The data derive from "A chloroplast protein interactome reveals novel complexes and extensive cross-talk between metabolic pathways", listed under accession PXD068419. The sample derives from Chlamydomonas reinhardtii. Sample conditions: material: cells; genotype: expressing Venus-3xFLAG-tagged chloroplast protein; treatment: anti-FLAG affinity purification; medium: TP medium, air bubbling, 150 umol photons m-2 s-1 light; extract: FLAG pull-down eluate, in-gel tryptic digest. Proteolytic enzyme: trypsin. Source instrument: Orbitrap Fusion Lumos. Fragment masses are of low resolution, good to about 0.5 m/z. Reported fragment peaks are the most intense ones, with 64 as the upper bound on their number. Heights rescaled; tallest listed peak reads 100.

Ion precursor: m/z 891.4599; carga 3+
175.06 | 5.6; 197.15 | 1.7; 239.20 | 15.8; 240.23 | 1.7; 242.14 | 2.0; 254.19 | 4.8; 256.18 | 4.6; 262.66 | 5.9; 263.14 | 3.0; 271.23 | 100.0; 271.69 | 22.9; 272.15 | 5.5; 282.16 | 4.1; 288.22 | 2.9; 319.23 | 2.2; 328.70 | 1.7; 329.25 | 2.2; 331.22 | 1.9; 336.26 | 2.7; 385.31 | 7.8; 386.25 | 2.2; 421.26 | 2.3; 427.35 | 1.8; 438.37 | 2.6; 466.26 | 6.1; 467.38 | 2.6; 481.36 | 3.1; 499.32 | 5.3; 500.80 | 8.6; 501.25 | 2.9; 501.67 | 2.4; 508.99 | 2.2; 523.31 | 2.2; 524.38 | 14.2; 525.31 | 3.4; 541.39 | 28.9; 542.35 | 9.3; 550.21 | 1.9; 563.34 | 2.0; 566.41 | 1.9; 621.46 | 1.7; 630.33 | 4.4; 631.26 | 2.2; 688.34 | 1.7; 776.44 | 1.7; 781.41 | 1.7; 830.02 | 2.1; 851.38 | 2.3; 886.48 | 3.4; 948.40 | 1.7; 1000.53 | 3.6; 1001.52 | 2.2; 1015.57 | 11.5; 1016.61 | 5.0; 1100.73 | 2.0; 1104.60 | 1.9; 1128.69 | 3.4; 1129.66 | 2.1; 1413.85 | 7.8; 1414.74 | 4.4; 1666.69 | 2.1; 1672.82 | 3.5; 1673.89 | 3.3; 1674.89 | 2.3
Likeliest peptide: VRPLPPPEELLGDGSDGTADDPRIR
P(correct): 99%
Modified residues: none; Molecular formula: C114H186N34O40; Monoisotopic mass: 2671.3566 Da; Explained intensity: 71%; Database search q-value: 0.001; Measured neutral mass: 2671.358 Da; Residues whose order the peaks leave open: V1-R2, P3-L4, P6-E8, L11-D13, G14-D16, G17-D21, P22-R23
What each peak is:
175.06	y1
288.22	y2
541.39	y4
1000.53	y9
500.80	y9++
630.33	y12++
256.18	b2
466.26	b4
563.34	b5
282.16	b5++
886.48	b8
1015.57	b9
1128.69	b10
1413.85	b13
1672.82	b16
523.31	y4-H2O
524.38	y4-NH3
239.20	b2-NH3
336.26	b3-NH3
438.37	a4
1100.73	a10
271.23	y4++ or y2-NH3
467.38	b4 iso1
525.31	y4-NH3 iso1
542.35	y4 iso1
1001.52	y9 iso1
1016.61	b9 iso1
1129.66	b10 iso1
1414.74	b13 iso1
1673.89	b16 iso1